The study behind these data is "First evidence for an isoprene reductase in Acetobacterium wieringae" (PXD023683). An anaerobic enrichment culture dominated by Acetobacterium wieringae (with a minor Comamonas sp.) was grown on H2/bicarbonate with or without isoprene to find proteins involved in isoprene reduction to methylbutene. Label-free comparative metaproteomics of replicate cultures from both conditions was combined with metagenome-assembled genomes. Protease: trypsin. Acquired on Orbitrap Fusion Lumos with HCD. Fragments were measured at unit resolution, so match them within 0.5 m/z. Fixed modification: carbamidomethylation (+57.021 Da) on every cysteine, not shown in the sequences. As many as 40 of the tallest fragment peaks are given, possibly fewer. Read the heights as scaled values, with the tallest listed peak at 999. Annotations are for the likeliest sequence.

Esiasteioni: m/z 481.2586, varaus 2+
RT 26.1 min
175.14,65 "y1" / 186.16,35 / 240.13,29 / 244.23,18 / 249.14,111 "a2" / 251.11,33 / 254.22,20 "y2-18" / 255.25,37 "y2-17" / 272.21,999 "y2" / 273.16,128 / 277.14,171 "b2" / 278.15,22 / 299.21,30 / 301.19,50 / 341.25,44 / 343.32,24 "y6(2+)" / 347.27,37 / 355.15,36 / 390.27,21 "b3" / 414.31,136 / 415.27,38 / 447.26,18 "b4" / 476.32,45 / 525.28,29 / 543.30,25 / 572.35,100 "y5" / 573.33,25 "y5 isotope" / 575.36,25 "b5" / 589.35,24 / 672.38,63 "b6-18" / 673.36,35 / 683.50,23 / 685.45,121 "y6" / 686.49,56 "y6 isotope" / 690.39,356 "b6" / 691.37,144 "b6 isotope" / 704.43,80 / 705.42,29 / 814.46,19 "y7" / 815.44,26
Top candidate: FEIGKDPR 99%
PTMs: none
Formula: C43H68N12O13
Calculated monoisotopic mass: 960.5029 Da
Matched intensity: 71%
Bonds covered: 7 of 7
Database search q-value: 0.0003